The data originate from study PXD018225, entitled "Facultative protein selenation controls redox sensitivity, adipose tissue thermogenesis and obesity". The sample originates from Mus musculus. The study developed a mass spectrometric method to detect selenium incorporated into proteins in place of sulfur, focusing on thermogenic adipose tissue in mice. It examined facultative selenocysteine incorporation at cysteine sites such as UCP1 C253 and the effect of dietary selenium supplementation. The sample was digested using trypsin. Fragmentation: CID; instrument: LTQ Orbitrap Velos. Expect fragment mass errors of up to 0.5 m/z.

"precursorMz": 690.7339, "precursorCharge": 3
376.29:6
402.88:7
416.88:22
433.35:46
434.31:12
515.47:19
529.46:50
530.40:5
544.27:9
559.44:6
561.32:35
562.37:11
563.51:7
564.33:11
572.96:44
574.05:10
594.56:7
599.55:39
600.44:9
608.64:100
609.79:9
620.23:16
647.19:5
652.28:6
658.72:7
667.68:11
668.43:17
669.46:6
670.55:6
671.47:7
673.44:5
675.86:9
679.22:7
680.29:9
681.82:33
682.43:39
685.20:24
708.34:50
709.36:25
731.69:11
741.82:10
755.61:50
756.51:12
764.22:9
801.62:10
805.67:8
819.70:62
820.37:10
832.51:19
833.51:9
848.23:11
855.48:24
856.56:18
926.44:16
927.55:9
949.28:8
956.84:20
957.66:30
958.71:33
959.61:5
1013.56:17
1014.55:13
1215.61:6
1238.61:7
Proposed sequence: (+229.16)-K(+229.16)MNPQSAFFQGK(+229.16), 0.99
PTMs: a TMT 6/10/11-plex tag on the N-terminus, a TMT 6/10/11-plex tag on K1 and a TMT 6/10/11-plex tag on K12
Elemental formula: C86[13C]12H155N20[15N]3O23S
Calculated monoisotopic mass: 2069.1701 Da
Precursor error: +4.7 ppm
Explained intensity: 64%
Bond coverage: 8 of 11
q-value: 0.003
Measured neutral mass: 2069.180 Da
Cleavage: one end was not made by the enzyme
Order not fixed by the main ion series: K1-N3, P4-Q5
Assigned peaks: 376.29: y1, 416.88: b3++, 433.35: y2, 434.31: y2 M+1, 529.46: b5++, 544.27: y3-NH3, 559.44: a1, 561.32: y3, 562.37: y3 M+1, 572.96: b6++, 599.55: b7-H2O++, 608.64: b7++, 620.23: y9++, 681.82: b8++, 708.34: y4, 709.36: y4 M+1, 755.61: b9++, 819.70: b10++, 832.51: b3, 833.51: b3 M+1, 848.23: b11++, 855.48: y5, 926.44: y6, 927.55: y6 M+1, 1013.56: y7, 1014.55: y7 M+1, 1215.61: b7, 1238.61: y9